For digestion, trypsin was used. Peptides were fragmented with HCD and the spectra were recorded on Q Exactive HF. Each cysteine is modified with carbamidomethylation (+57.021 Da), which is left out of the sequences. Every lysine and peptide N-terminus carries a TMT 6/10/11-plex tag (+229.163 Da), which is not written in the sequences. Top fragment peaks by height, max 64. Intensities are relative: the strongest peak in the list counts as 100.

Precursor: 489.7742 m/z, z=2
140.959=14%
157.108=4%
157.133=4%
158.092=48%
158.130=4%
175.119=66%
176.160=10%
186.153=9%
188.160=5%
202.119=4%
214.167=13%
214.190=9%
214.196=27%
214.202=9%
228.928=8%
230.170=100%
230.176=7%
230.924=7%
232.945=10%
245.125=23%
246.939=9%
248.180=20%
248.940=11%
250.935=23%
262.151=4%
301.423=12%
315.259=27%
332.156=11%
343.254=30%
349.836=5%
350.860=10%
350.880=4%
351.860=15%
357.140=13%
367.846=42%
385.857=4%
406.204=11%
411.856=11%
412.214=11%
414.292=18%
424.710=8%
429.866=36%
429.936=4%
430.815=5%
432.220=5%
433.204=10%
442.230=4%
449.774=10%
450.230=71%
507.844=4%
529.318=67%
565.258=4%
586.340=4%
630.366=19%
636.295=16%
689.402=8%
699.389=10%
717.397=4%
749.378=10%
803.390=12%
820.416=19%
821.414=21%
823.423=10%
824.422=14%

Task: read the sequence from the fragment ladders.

Taking the precursor at m/z 489.7742 with its charge of 2+, we get a neutral mass of 977.534 Da.

The y-ion series, read from the C-terminus, with a start of 19.018 (water plus a proton):
y1 175.119: +156.101 = R
y2 262.151: +87.032 = S
y4 450.230: +188.079 = a gap, perhaps G + M, or S + T
y5 565.258: +115.028 = D
y6 636.295: +71.037 = A
The whole peptide (MH+) lies 342.25 above the last y ion, matching L/I with the terminal +229.16

From the N-terminus, the b series, with one proton (1.007) as its origin:
b1 343.254: +342.247 = L/I with the terminal +229.16
b2 414.292: +71.038 = A
b3 529.318: +115.026 = D
b4 630.366: +101.048 = T
b5 717.397: +87.031 = S
End of the b ladder to MH+ - H2O: 243.13 = a gap, perhaps R + S

This spectrum was matched to IADTSSR, which has a computed mass of 977.534 Da. Caveat: nothing in these steps tells L from I.

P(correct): 0.99
What each peak is: 230.170: intact tag, 450.230: y4, 529.318: b3, 175.119: y1, 158.092: y1-17, 343.254: b1, 315.259: a1, 245.125: y2-17, 630.366: b4, 414.292: b2, 636.295: y6, 332.156: y3-17, 699.389: b5-18, 433.204: y4-17, 689.402: a5, 432.220: y4-18, 565.258: y5, 157.108: y1-18, 717.397: b5, 262.151: y2